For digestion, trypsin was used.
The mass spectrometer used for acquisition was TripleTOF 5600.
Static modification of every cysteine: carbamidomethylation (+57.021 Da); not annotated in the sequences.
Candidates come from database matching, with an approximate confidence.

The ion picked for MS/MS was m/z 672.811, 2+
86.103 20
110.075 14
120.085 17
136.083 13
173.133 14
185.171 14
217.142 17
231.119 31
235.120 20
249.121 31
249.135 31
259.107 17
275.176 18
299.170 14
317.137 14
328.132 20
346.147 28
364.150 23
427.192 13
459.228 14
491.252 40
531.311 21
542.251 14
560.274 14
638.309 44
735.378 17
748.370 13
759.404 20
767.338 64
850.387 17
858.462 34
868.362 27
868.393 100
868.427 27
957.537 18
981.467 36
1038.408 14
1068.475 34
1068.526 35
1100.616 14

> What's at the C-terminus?
Lysine (K).

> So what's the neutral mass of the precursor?
Neutral mass: 1343.607 Da; formula: (m/z − 1.00728) × 2.

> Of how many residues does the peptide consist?
Residues: 12.

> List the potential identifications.
EFSITEFSEGAK
Certainty: secure

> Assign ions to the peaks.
{"a2+": 249.12, "b2-H2O+": 259.11, "y3+": 275.18, "b3+": 364.15, "b4-H2O+": 459.23, "y5+": 491.25, "b5-H2O+": 560.27, "y6+": 638.31, "y8-H2O+": 850.39, "y8+": 868.39, "y10+": 1068.53}

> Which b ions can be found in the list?
b3.

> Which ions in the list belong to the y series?
y3, y5, y6, y8 and y10.

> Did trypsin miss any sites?
None present.